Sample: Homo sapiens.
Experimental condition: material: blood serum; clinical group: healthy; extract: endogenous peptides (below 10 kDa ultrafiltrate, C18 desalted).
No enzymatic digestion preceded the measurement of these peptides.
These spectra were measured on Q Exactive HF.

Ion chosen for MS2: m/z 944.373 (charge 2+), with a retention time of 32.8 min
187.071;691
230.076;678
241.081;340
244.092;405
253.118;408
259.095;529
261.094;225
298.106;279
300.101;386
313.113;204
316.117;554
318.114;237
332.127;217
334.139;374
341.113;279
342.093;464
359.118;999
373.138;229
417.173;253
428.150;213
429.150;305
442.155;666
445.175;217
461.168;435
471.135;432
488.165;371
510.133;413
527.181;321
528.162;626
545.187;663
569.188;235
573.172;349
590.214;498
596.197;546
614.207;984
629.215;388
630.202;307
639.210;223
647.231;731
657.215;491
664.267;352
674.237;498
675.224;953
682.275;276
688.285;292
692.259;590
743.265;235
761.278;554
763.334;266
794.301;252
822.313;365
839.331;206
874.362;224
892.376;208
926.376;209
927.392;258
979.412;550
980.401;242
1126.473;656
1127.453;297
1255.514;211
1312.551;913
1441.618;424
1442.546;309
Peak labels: b2 187.071, b3-H2O 300.101, b3 318.114, b4-H2O 429.150, y7 763.334, y8-H2O 874.362, y8 892.376, y9 979.412, y10 1126.473, y11 1255.514, y12 1312.551, y13 1441.618
Candidate: EGMEEGEFSEAREDMAA 0.99
Elemental formula: C75H114N20O33S2
Calculated monoisotopic mass: 1886.7299 Da
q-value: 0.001
Order not fixed by the main ion series: E1-G2, A11-A17